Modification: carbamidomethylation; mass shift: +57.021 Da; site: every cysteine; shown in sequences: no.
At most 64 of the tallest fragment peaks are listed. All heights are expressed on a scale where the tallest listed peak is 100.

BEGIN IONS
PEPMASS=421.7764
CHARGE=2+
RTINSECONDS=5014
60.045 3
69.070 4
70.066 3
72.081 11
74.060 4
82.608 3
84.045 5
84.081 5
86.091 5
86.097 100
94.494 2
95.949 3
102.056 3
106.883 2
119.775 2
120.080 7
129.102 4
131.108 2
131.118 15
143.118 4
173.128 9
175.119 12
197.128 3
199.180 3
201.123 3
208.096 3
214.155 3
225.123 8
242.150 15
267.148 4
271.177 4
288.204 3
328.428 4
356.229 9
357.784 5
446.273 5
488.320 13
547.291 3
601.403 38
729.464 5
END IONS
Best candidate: IQLSILR - 0.99
Modified residues: none
Monoisotopic mass: 841.5385 Da
Precursor error: -0.3 ppm
Bond coverage: 5 of 6
Protein match: 16S rRNA (cytosine(967)-C(5))-methyltransferase (BATR1942_05665, A0ABM5LW38)
Residues: 359-365
Taxon: Bacillus atrophaeus
Precursor neutral mass: 841.538 Da
Order not fixed by the main ion series: S4-I5
Annotated peaks:
86.097  immonium L/I
601.403  y5
242.150  b2
488.320  y4
175.119  y1
173.128  int. LS-CO
356.229  y6-H2O 2+
225.123  b2-NH3
84.045  immonium Q-NH3
729.464  y6
271.177  y2-NH3
288.204  y2
60.045  immonium S
201.123  int. LS
214.155  a2

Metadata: Sampled organism(s): Bacillus atrophaeus ATCC 9372. The sample: strain: ATCC 9372; material: spores; extract: SDS-PAGE single band, trypsin digest. enzyme=trypsin. For these measurements the instrument was Q Exactive HF.